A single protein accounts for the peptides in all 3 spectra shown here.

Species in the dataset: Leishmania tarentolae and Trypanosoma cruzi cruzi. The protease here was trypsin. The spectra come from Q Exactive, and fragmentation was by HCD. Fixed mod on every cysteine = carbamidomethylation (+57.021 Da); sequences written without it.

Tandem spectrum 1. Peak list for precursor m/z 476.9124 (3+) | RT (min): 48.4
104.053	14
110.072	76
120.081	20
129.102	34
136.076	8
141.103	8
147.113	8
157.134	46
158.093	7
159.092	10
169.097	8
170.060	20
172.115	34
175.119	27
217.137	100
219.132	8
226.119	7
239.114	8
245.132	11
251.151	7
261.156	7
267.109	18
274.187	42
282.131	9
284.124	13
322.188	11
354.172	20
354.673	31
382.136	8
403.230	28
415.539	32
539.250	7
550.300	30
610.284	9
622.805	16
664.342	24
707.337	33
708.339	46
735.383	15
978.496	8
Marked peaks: y1 175.119 | y2 274.187 | y3 403.230 | y4 550.300 | y5 664.342 | y6 735.383 | y8 978.496 | y10++ 622.805 | y10+++ 415.539 | b3 322.188 | b4++ 226.119 | y1-NH3 158.093 | a2 157.134 | int HE-CO 239.114 | int LH 251.151 | int HE 267.109 | int HED 382.136 | immonium H 110.072 | immonium F 120.081
Match: ALHEDKANFEVR
Conf.: almost certain, 99%

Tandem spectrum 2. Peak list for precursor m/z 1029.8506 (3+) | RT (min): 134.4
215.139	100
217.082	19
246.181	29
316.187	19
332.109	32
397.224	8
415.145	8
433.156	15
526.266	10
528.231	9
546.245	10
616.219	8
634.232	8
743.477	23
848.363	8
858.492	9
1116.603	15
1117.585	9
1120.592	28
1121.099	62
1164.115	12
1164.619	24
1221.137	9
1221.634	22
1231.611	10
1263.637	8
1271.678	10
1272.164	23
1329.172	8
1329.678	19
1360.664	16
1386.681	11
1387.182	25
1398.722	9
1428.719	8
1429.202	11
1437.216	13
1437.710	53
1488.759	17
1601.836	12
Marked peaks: y2 246.181 | y6 743.477 | y7 858.492 | y9 1116.603 | y10 1231.611 | y11 1360.664 | y12 1488.759 | y13 1601.836 | y18++ 1120.592 | y19++ 1164.115 | y20++ 1221.137 | y22++ 1329.172 | y23++ 1386.681 | y24++ 1437.216 | b2 215.139 | b3 316.187 | b5 546.245 | b8 848.363 | b5-H2O 528.231 | int TD 217.082 | int TDD 332.109 | int PWL 397.224 | int TDDT 433.156 | int PWLE 526.266 | y18++ 13C 1121.099 | y19++ 13C 1164.619 | y20++ 13C 1221.634 | y22++ 13C 1329.678 | y23++ 13C 1387.182
Match: TLTDDTNSPWLELLKEDEEDRVLEVK
Conf.: almost certain, 99%

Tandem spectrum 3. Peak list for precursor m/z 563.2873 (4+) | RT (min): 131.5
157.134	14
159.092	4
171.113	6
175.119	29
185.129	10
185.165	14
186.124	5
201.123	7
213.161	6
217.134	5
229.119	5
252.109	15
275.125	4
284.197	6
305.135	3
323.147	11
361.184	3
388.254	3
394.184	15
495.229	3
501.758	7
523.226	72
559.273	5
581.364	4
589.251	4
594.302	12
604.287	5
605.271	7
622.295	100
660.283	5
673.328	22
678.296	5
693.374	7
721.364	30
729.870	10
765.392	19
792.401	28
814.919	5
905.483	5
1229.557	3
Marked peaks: y1 175.119 | y4 581.364 | y7++ 501.758 | y8++ 559.273 | y10++ 673.328 | y11++ 729.870 | y12++ 765.392 | y13++ 814.919 | b2 252.109 | b3 323.147 | b4 394.184 | b5 523.226 | b6 622.295 | b7 721.364 | b7++ 361.184 | b8 792.401 | b9 905.483 | y5-NH3 693.374 | y9-NH3 1229.557 | b3-H2O 305.135 | b6-H2O 604.287 | b6-NH3 605.271 | a5 495.229 | a6 594.302 | int AL-CO 157.134 | int VA 171.113 | int AL 185.129 | int LV-CO 185.165 | int EV-CO 201.123 | int LV 213.161 | int EV 229.119 | int VAL 284.197
Match: HNAAEVVALVEDYEEHIRR
Conf.: almost certain, 99%

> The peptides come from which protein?
Uncharacterized protein (LtaPh_3431100, A0A640KRZ0, Leishmania tarentolae).

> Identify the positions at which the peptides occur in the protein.
HNAAEVVALVEDYEEHIRR (326-344), ALHEDKANFEVR (814-825), TLTDDTNSPWLELLKEDEEDRVLEVK (867-892).

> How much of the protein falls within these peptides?
5% coverage, from 57 of 1072 residues.